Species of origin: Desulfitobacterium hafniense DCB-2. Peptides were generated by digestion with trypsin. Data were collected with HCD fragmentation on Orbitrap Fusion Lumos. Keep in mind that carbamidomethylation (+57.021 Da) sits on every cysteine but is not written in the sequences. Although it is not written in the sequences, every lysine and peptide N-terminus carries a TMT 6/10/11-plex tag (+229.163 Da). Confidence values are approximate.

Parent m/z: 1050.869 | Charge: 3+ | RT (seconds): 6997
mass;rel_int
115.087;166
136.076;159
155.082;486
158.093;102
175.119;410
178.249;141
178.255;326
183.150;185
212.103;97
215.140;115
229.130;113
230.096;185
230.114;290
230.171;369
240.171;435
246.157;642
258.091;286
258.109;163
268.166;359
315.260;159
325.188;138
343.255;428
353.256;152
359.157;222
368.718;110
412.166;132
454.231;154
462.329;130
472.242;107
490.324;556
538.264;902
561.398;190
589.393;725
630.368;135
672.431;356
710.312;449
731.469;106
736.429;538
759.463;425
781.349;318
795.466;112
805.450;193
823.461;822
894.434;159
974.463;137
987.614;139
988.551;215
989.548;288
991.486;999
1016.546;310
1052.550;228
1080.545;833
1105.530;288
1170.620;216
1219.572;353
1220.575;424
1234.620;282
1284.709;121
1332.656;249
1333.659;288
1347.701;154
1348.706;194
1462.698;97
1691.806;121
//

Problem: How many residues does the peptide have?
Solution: The peptide has 26 residues.

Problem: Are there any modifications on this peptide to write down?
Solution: Affirmative: oxidation on M4.

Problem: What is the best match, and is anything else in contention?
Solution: IFVM[Oxidation]SPCPGIITQEINNPLAGDYEAR, very high, 99%

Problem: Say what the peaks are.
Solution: y1 (175.119), y2 (246.157), y4 (538.264), y6 (710.312), y7 (781.349), y8 (894.434), y9 (991.486), y10 (1105.530), y11 (1219.572), y12 (1332.656), b1 (343.255), b2 (490.324), b3 (589.393), b4 (736.429), b5 (823.461), b7 (1080.545), b9 (1234.620), b10 (1347.701), y1-NH3 (158.093), y2-NH3 (229.130), y9-NH3 (974.463), b4-CH4SO (672.431), b5-CH4SO (759.463), b5-H2O (805.450), b7-CH4SO (1016.546), b9-CH4SO (1170.620), a1 (315.260), a2 (462.329), a3 (561.398), a5 (795.466), a7 (1052.550), internal PG (155.082), internal NP (212.103), internal IT (215.140), internal PC-CO (230.096), internal TQ (230.114), internal PC (258.091), internal QE (258.109), internal PGI (268.166), internal NPL (325.188), internal TQE (359.157), internal PCPG (412.166), internal PLAGD (454.231), internal ITQE (472.242), Imm-Y (136.076), tag ion (230.171), y11 M+1 (1220.575), y12 M+1 (1333.659), b10 M+1 (1348.706)

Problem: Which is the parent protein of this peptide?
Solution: ABC transporter related (Dhaf_2657, B8FW71), residues 205 to 230.